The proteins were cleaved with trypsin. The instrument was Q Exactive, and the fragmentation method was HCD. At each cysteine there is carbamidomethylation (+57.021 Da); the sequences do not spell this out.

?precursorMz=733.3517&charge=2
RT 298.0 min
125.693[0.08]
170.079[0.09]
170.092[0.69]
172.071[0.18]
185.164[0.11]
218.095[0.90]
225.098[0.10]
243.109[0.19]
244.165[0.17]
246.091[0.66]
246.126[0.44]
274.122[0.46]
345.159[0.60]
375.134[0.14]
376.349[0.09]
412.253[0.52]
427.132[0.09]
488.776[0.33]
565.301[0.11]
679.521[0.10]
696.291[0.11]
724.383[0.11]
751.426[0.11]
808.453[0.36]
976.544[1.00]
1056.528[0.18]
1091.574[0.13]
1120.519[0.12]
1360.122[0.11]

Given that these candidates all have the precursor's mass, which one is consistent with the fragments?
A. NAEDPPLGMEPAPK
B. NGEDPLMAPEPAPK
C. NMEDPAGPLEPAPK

Result: C, NMEDPAGPLEPAPK. Ion matches (b and y): 2 for A, 3 for B and 9 for C.

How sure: 99%
Peak identities: {"218.10": "a2", "244.17": "y2", "246.09": "b2", "375.13": "b3", "412.25": "y4", "488.78": "y10 2+", "565.30": "int. PAGPLE", "751.43": "y7", "808.45": "y8", "976.54": "y10", "1091.57": "y11"}